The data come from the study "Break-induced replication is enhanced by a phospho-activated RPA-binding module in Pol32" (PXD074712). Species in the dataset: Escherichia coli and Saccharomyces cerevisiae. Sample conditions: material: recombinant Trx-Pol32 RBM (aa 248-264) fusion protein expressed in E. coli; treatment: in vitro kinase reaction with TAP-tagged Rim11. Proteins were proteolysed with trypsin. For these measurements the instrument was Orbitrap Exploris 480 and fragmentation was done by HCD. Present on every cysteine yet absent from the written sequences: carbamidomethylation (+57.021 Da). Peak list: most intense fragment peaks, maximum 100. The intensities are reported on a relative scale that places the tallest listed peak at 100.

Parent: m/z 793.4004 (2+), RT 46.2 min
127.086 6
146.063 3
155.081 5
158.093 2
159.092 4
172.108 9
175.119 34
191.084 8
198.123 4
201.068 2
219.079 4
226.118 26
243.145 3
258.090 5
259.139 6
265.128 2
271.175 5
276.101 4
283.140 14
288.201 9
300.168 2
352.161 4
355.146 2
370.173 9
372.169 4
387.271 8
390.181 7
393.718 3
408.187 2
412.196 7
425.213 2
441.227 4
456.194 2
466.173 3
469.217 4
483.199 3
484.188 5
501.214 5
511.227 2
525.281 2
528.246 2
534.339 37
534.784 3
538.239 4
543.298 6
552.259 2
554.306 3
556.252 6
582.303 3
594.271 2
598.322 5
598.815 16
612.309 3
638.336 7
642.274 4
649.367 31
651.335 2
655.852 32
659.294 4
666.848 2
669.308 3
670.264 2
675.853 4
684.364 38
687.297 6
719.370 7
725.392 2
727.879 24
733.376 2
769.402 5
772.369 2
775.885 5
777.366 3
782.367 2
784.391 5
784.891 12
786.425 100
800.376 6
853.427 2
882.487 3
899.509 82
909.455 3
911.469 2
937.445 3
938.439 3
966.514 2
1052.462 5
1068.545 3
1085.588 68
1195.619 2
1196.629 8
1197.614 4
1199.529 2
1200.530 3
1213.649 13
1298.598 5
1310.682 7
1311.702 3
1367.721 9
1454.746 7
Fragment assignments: 175.119 = y1 | 288.201 = y2 | 387.271 = y3 | 534.339 = y4 | 649.367 = y5 | 786.425 = y6 | 393.718 = y6^2 | 899.509 = y7 | 1085.588 = y8 | 543.298 = y8^2 | 1213.649 = y9 | 655.852 = y10^2 | 1367.721 = y11 | 684.364 = y11^2 | 1454.746 = y12 | 727.879 = y12^2 | 219.079 = b2 | 276.101 = b3 | 501.214 = b5 | 687.297 = b6 | 800.376 = b7 | 469.217 = b8^2 | 1052.462 = b9 | 1199.529 = b10 | 1298.598 = b11 | 158.093 = y1-17 | 271.175 = y2-17 | 769.402 = y6-17 | 882.487 = y7-17 | 534.784 = y8-17^2 | 1196.629 = y9-17 | 598.322 = y9-18^2 | 598.815 = y9-17^2 | 675.853 = y11-17^2 | 719.370 = y12-17^2 | 201.068 = b2-18 | 258.090 = b3-18 | 355.146 = b4-18 | 483.199 = b5-18 | 484.188 = b5-17 | 670.264 = b6-17 | 782.367 = b7-18 | 191.084 = a2 | 659.294 = a6 | 784.391 = parent-18^2 | 784.891 = parent-17^2 | 127.086 = internal GP-28 | 155.081 = internal GP | 198.123 = internal PQ-28 | 226.118 = internal PQ | 283.140 = internal GPQ | 300.168 = internal WL | 370.173 = internal SGPQ | 412.196 = internal PQW | 525.281 = internal PQWL | 552.259 = internal WLHD | 777.366 = internal PQWLHD | 159.092 = immonium W | 1200.530 = b10 isotope
Interpretation: MSGPQWLHDFVLR (almost certain)
Calculated mass: 1584.7871 Da | Error: -0.5 ppm | Bond coverage: 12 of 12 | Source protein: UDP-N-acetylmuramate--L-alanyl-gamma-D-glutamyl-meso-2,6-diaminoheptandioate ligase (mpl, P37773) | Location: 89-101 | Residues the ladder does not order: none